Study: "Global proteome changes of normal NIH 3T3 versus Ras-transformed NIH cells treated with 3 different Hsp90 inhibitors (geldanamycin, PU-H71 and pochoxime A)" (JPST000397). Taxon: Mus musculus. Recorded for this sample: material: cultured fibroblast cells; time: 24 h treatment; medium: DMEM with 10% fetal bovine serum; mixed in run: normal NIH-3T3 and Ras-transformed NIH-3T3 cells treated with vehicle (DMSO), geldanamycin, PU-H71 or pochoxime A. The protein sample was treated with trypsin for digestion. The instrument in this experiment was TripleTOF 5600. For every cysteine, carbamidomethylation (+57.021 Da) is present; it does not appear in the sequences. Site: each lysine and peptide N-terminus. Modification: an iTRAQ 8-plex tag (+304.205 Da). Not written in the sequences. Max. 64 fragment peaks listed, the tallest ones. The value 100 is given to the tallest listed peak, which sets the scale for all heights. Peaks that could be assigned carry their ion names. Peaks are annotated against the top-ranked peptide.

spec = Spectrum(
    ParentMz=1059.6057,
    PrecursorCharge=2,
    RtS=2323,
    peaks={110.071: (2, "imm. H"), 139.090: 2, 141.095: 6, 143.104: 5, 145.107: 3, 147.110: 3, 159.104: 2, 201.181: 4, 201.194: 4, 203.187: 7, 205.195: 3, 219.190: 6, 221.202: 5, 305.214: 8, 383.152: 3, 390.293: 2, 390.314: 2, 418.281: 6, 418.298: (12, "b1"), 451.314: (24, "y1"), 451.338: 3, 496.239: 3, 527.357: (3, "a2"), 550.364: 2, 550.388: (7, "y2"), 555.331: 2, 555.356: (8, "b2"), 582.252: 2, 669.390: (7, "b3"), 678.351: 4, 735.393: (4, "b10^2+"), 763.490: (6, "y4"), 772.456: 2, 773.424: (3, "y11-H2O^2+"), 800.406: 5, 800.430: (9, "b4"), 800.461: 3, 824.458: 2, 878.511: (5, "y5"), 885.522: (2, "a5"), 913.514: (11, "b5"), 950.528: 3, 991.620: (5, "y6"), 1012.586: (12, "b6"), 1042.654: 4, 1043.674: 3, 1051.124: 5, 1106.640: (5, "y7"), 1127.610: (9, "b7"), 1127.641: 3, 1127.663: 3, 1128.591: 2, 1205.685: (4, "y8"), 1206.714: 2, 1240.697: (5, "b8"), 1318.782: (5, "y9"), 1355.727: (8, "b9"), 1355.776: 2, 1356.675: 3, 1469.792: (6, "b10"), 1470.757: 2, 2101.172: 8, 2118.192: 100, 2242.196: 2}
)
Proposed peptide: LHNMIVDLDNVVK (99%)
Chemical formula: C80[13C]14H160N24[15N]2O26S | Intensity explained: 40% | Bond coverage: 12 of 12 | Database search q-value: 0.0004 | Taxon: Mus musculus | Residues the ladder does not order: none